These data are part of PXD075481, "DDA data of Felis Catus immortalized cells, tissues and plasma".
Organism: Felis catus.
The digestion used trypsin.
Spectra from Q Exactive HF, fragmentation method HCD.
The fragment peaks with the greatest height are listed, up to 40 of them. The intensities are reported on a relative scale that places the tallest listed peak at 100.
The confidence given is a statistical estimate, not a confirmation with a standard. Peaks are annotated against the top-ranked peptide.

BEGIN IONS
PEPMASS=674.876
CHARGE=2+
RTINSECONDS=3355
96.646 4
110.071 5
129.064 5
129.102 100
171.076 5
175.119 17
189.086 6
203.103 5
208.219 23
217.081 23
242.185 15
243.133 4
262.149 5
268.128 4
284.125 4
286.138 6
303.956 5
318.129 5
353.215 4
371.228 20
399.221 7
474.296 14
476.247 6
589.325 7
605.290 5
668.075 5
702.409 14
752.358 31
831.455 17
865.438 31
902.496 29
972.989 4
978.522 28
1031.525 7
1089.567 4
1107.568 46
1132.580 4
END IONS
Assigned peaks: 175.12: y1, 476.25: y4, 605.29: y5, 752.36: y6, 865.44: y7, 978.52: y8, 1107.57: y9, 242.19: b2, 371.23: b3, 1089.57: y9-H2O, 353.22: b3-H2O
Match: LKELIFQ[Deamidated]ETAR
Probability: 0.99
Calculated monoisotopic mass: 1347.7398 Da; Matched intensity: 40%; Cleavages seen: 7 of 10; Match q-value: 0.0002; Protein match: Mitogen-activated protein kinase (MAPK3, A0ABI7ZVT5); Protein positions: 360-370; Organism: Felis catus; Measured neutral mass: 1347.737 Da